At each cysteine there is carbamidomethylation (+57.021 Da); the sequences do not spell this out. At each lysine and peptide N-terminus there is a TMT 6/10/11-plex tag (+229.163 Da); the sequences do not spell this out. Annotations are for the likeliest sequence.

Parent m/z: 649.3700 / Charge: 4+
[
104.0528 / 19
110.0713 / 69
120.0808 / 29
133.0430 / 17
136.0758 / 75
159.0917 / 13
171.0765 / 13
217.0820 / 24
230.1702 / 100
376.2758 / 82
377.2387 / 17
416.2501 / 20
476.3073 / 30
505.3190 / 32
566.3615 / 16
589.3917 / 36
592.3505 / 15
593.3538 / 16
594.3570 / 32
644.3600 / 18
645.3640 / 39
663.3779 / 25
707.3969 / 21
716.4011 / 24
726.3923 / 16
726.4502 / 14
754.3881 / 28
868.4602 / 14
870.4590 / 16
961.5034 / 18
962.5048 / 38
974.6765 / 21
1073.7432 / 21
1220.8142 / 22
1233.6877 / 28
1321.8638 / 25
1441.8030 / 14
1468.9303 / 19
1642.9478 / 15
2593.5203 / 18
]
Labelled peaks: 110.0713 imm. H, 120.0808 imm. F, 133.0430 imm. C(cam), 136.0758 imm. Y, 230.1702 whole tag, 376.2758 y1, 566.3615 a3, 594.3570 b3, 726.3923 a4, 754.3881 b4, 1642.9478 y9
Best hit: HNLCVVYFEEKDLLK [very likely, 90%]
Elemental formula: C111[13C]12H195N24[15N]3O31S
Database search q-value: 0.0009
Protein: Protein O-mannosyl-transferase TMTC3 (TMTC3, Q6ZXV5)
Position in protein: 776-790
Organism: Homo sapiens
Neutral mass: 2593.451 Da
Stretches of unproven order: H1-L3, Y7-L14

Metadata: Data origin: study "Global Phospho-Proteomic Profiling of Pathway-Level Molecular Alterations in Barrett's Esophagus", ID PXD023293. Species: Homo sapiens. Conditions of this sample: material: esophageal biopsy; multiplexed: Barrett's esophagus, paired adjacent normal and non-Barrett's control biopsies. Proteolysis: trypsin. These spectra were measured on Q Exactive HF-X. Where isotope peaks gave a fragment's charge, it was converted to its singly charged m/z.